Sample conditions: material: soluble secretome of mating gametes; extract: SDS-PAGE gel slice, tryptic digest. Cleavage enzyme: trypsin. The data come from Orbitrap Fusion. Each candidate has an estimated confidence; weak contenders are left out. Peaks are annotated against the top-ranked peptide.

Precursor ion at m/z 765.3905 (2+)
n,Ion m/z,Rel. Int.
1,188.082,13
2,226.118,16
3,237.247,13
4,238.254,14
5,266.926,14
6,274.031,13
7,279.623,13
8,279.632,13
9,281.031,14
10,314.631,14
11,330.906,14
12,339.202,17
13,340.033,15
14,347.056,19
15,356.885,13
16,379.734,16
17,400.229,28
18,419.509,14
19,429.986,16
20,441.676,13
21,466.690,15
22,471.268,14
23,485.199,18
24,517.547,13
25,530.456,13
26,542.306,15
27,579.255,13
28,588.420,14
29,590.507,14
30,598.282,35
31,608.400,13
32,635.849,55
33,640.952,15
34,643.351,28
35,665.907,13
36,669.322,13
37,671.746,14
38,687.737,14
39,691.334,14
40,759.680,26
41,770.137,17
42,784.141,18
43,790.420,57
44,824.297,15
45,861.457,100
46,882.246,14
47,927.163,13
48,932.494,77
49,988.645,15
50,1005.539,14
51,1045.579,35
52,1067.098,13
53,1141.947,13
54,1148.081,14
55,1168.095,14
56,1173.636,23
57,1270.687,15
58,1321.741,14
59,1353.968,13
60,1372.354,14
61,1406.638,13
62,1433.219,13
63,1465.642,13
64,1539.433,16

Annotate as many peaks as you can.
400.229: y3 +PQR, 471.268: y4 +A, 542.306: y5 +A, 643.351: y6 +T, 790.420: y7 +F, 861.457: y8 +A, 932.494: y9 +A, 1045.579: y10 +L, 1173.636: y12 +GA, 1270.687: y13 +P, 635.849: y13++, 485.199: b6, 598.282: b7 +L, 669.322: b8 +A, 226.118: internal PQ, 339.202: internal PGAL

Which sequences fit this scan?
SGDPGALAAFTAAPQR
Estimated probability: 99%